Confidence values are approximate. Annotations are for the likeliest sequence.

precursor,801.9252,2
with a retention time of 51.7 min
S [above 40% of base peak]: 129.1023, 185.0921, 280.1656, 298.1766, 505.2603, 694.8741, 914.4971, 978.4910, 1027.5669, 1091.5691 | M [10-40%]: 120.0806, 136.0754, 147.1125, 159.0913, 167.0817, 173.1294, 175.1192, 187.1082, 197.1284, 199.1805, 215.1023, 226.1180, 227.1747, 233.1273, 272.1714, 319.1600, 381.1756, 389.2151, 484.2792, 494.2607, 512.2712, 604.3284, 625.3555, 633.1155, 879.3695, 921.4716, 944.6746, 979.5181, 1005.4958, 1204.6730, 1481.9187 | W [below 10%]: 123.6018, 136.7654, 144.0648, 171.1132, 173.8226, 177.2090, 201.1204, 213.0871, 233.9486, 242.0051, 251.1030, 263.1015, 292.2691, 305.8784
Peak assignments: {"y1-H2O": 129.1023, "y1": 147.1125, "a2": 187.1082, "b2": 215.1023, "internal-PSI-H2O": 280.1656, "internal-PSI": 298.1766, "y3": 319.1600, "b4-H2O": 381.1756, "a5": 484.2792, "b5-H2O": 494.2607, "y5": 505.2603, "b5": 512.2712, "y6": 604.3284, "b6": 625.3555, "y14++": 694.8741, "y10-CH4SO": 914.4971, "y9": 921.4716, "y10": 978.4910, "y11": 1091.5691}
Sequence: VDPSIIGGM(+15.99)IVSVGDK (confident, 99%)
Modifications: oxidation on M9
Formula: C69H119N17O24S
Monoisotopic mass: 1601.8335 Da
Share of listed intensity explained: 56%
Cleavages seen: 8 of 15
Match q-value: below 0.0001
Neutral mass: 1601.836 Da
Order not shown by the fragments: V1-D2, P3-I5, G8-I10, S12-V13, G14-D15

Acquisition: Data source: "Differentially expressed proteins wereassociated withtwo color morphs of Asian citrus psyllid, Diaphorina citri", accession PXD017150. The sample comes from Diaphorina citri. The study compares protein profiles of blue and non-blue (gray and yellow) color morphs of the Asian citrus psyllid, which differ in flight capacity and in how efficiently they transmit the Huanglongbing-associated bacterium. It also asks how infection with that bacterium changes the abundance of immunity-related proteins in each morph. Digestion of the proteins employed trypsin. The spectra were recorded on Q Exactive.